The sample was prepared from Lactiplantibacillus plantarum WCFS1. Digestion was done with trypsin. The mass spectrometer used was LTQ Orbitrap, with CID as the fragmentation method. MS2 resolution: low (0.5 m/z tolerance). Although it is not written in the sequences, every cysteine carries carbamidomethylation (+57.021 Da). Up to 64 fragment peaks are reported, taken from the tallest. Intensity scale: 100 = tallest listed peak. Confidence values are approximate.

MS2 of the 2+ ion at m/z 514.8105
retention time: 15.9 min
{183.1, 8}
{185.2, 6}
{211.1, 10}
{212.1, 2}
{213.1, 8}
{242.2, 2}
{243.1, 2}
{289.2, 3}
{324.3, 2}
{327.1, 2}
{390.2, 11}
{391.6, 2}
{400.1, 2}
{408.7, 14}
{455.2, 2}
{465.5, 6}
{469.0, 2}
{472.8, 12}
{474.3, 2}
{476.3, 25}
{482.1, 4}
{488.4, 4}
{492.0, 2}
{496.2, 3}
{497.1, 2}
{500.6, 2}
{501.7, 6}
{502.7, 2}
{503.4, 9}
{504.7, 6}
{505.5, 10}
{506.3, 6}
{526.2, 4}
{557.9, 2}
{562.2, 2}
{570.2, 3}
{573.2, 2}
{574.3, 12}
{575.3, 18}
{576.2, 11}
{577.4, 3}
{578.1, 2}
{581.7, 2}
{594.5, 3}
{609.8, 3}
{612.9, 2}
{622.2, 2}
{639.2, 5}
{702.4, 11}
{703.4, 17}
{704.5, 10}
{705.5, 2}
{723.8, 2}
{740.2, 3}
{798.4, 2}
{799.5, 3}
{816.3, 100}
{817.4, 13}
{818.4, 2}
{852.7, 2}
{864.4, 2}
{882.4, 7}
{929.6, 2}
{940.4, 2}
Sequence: VINQALTAAK, secure, 99%
PTMs: none; Cleavages seen: 8 of 9; Protein: Acyltransferase (lp_0925, F9UMC4); Protein positions: 599-608; Residues whose order the peaks leave open: none
Assigned peaks: 289.2 (y3); 390.2 (y4); 503.4 (y5); 574.3 (y6); 702.4 (y7); 816.3 (y8); 408.7 (y8++); 929.6 (y9); 213.1 (b2); 327.1 (b3); 455.2 (b4); 526.2 (b5); 639.2 (b6); 882.4 (b9); 622.2 (b6-NH3); 864.4 (b9-H2O); 185.2 (a2); 505.5 (precursor-H2O++); 817.4 (y8 isotope)